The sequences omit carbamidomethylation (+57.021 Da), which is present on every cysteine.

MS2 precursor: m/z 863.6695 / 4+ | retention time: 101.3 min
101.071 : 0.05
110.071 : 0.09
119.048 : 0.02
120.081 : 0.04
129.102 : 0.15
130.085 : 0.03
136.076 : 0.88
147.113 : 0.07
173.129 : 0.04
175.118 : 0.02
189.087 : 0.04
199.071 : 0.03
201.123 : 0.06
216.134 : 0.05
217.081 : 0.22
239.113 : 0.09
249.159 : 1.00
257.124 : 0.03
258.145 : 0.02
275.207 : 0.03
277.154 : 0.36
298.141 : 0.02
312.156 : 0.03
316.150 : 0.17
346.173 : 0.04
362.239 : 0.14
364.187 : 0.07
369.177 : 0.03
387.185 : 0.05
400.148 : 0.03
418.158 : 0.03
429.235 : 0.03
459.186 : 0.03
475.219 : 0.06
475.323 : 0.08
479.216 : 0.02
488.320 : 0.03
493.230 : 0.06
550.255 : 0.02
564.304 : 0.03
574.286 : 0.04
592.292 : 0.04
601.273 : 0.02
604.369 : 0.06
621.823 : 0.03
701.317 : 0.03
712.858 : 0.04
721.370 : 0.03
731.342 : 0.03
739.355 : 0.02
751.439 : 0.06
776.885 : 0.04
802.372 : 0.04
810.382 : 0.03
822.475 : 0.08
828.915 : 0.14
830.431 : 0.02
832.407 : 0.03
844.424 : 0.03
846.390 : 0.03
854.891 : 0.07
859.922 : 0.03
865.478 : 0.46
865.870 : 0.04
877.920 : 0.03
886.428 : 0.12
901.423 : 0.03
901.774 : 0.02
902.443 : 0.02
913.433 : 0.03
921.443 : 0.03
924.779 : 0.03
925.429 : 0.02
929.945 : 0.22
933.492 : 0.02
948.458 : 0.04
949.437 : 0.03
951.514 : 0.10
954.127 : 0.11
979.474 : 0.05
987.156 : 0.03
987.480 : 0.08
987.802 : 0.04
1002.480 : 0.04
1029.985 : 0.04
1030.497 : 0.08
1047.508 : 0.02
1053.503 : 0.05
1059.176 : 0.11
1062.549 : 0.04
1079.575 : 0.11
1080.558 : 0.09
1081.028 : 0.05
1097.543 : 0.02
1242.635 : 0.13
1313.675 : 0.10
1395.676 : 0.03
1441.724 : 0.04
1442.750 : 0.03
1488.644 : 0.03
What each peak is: 249.159 a2, 136.076 Imm-Y, 277.154 b2, 217.081 internal SE, 929.945 y16++, 316.150 internal SEV, 129.102 y1-H2O, 362.239 y3, 828.915 y14++, 1242.635 y10, 886.428 y15++, 1079.575 y9, 954.127 y26+++, 1059.176 y29+++, 951.514 y8, 1313.675 y11, 475.323 y4, 822.475 y7, 147.113 y1, 364.187 b3, 475.219 b4-H2O, 493.230 b4, 751.439 y6, 201.123 internal LS, 604.369 y5, 979.474 y17++, 216.134 internal SK, 101.071 Imm-Q, 387.185 internal SEVA, 189.087 internal SE-CO, 776.885 y13-NH3++, 712.858 y12-NH3++, 592.292 b5, 346.173 b3-H2O, 173.129 internal LS-CO, 1062.549 y9-NH3, 1441.724 y12, 574.286 b5-H2O, 120.081 Imm-F, 257.124 internal QQ, 901.423 y24+++, 921.443 y16-NH3++, 275.207 y2, 564.304 a5, 130.085 y1-NH3, 199.071 internal SE-H2O, 429.235 internal LSEV, 621.823 y10++, 987.156 y27+++, 459.186 internal N[Deamidated]SQQ, 877.920 y15-NH3++, 721.370 y12++, 418.158 internal SN[Deamidated]SQ, 298.141 internal SEV-H2O, 933.492 y8-H2O, 739.355 b14-NH3++, 258.145 internal VAS
Best candidate: YLSEVASGDNKQTTVSN[Deamidated]SQQAYQEAFEISKK
ID confidence: very likely
Modified residues: deamidation on N17 | Chemical formula: C148H231N39O56 | Calculated mass: 3450.6427 Da | Intensity explained: 74% | Bond coverage: 21 of 30 | Source protein: 14-3-3 protein beta/alpha (YWHAB, P31946) | Species: Homo sapiens | Precursor neutral mass: 3450.649 Da | Residues the ladder does not order: Y1-L2, A6-S7, G8-T14, S18-Q19

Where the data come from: Species of origin: Homo sapiens. Enzymatic digestion was performed using trypsin. Frag. method: HCD.